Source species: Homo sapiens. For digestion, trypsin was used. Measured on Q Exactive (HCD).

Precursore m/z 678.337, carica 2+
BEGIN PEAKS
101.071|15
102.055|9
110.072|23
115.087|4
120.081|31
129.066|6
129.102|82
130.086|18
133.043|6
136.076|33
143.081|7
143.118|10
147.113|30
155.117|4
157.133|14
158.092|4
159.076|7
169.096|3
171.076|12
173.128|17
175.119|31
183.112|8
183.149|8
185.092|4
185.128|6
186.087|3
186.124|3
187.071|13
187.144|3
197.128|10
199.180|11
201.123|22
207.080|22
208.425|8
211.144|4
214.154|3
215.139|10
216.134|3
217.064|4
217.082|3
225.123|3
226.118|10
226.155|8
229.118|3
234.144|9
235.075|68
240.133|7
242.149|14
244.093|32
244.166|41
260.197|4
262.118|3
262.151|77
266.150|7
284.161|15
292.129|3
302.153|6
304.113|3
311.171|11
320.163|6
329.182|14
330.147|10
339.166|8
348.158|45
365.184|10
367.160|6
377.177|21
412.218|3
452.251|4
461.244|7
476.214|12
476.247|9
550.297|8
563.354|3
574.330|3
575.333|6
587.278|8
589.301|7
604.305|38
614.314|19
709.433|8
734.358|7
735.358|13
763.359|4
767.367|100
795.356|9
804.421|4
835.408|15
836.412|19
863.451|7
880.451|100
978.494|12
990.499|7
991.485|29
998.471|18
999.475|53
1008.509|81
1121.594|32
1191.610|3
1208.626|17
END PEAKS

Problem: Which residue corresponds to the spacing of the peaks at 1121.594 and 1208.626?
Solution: Spacing 87.032 -> serine (S), residue mass 87.032.

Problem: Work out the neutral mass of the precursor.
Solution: It is 1354.659 Da, since (m/z − 1.00728) × 2 gives that value.

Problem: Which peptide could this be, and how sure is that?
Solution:
  M(ox)SLQLYQVDSR [99%]

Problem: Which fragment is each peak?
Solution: 880.45 is y7, 767.37 is y6, 1008.51 is y8, 262.15 is y2, 235.08 is b2, 348.16 is b3, 604.31 is y5, 136.08 is immonium Y, 1121.59 is y9, 175.12 is y1, 991.49 is y8-NH3, 201.12 is int. SL, 207.08 is a2, 377.18 is y3, 1208.63 is y10, 173.13 is int. SL-CO, 101.07 is immonium Q, 284.16 is b3-CH4SO, 242.15 is int. LQ, 329.18 is int. SLQ, 476.21 is b4, 171.08 is b2-CH4SO, 311.17 is int. SLQ-H2O, 330.15 is b3-H2O, 476.25 is y4, 183.11 is int. SL-H2O, 587.28 is y5-NH3, 589.30 is b5, 990.50 is y8-H2O, 734.36 is b6-H2O, 320.16 is a3, 217.06 is b2-H2O, 158.09 is y1-NH3, 412.22 is b4-CH4SO, 214.15 is int. LQ-CO, 292.13 is int. YQ

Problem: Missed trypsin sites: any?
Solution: Zero missed sites.

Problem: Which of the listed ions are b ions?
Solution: b2, b3, b4 and b5.

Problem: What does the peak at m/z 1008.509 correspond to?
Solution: At m/z 1008.509: y8, corresponding to the last 8 residues (QLYQVDSR), charge 1+.

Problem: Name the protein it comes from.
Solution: 5'-AMP-activated protein kinase catalytic subunit alpha-1 (PRKAA1, Q13131), residues 458 to 468.